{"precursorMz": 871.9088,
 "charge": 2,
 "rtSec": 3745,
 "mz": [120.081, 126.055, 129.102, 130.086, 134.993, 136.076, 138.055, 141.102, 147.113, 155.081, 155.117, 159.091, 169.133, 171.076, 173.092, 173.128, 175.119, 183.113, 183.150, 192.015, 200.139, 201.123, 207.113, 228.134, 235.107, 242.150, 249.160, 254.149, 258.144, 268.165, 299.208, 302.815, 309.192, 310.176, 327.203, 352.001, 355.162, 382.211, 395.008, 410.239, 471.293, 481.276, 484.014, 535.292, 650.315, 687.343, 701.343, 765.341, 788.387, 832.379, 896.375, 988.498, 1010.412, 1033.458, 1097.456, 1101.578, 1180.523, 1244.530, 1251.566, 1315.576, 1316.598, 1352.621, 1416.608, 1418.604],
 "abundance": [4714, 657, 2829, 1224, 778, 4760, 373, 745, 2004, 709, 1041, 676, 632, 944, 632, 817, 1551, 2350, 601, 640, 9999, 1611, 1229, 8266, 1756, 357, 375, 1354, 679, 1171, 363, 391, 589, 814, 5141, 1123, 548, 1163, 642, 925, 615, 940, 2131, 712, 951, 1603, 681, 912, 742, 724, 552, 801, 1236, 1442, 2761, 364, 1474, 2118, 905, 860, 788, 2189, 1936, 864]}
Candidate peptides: {"NLVTAFSNMDDM(+15.99)LQK": 0.99}
Chemical formula: C73H119N19O26S2 | Mass error: +0.9 ppm | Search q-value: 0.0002 | Protein match: Collagen alpha-1(XV) chain (COL15A1, P39059) | Species: Homo sapiens | Neutral mass: 1741.803 Da
Matched peaks: y1 147.113 | y4 535.292 | y5 650.315 | y6 765.341 | y7 896.375 | y8 1010.412 | y9 1097.456 | y10 1244.530 | y11 1315.576 | y12 1416.608 | b2 228.134 | b3 327.203 | y1-H2O 129.102 | y1-NH3 130.086 | y2-NH3 258.144 | y4-CH4SO 471.293 | y6-CH4SO 701.343 | y9-CH4SO 1033.458 | y10-CH4SO 1180.523 | y11-CH4SO 1251.566 | y12-CH4SO 1352.621 | b3-H2O 309.192 | b3-NH3 310.176 | b4-H2O 410.239 | b5-H2O 481.276 | a2 200.139 | a3 299.208 | internal TA-H2O 155.081 | internal TA 173.092 | internal VT-CO 173.128 | internal VT-H2O 183.113 | internal VT 201.123 | internal FS-CO 207.113 | internal FS 235.107 | internal LQ 242.150 | Imm-F 120.081

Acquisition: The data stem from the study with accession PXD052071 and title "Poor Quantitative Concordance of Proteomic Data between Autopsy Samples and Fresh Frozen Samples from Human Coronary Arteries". Species sampled: Homo sapiens. Sample details: material: left anterior descending coronary artery, proximal segment. Protein digestion was performed with trypsin. Acquisition: HCD on Q Exactive HF.